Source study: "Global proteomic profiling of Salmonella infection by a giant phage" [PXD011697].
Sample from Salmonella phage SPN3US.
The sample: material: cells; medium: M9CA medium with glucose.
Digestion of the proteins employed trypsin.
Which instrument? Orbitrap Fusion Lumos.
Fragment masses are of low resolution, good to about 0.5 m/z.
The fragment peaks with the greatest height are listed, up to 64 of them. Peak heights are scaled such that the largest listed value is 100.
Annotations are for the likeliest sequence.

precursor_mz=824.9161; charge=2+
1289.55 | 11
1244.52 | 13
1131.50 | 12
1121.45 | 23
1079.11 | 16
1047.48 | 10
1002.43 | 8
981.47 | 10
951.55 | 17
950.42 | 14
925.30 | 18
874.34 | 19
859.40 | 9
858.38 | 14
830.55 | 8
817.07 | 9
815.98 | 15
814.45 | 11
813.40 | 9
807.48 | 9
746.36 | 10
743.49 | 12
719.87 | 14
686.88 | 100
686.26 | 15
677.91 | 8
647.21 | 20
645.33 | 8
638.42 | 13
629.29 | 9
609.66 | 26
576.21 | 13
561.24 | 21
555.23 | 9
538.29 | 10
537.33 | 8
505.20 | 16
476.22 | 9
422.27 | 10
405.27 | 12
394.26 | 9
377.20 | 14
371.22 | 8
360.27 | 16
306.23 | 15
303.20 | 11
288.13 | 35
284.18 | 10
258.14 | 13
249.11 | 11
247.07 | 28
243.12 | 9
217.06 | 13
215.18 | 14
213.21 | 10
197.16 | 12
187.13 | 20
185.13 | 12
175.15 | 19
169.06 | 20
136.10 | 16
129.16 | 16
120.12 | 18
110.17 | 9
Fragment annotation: 505.20 -> y5, 576.21 -> y6 +A, 746.36 -> y8 +VA, 874.34 -> y10 +GA, 1131.50 -> y12 +EQ, 1244.52 -> y13 +L, 306.23 -> b3 +FSA, 405.27 -> b4 +V, 537.33 -> b11^2, 217.06 -> b2-18, 288.13 -> b3-18, 629.29 -> b6-18, 377.20 -> a4, 647.21 -> y7 or b6, 815.98 -> precursor-18^2
Peptide call: FSAVLEQGAVAAGGDEK (0.99)
Modified residues: none
Mass error: +4.4 ppm
Intensity explained: 23%
Cleavages seen: 7 of 16
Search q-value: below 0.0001
Neutral mass: 1647.818 Da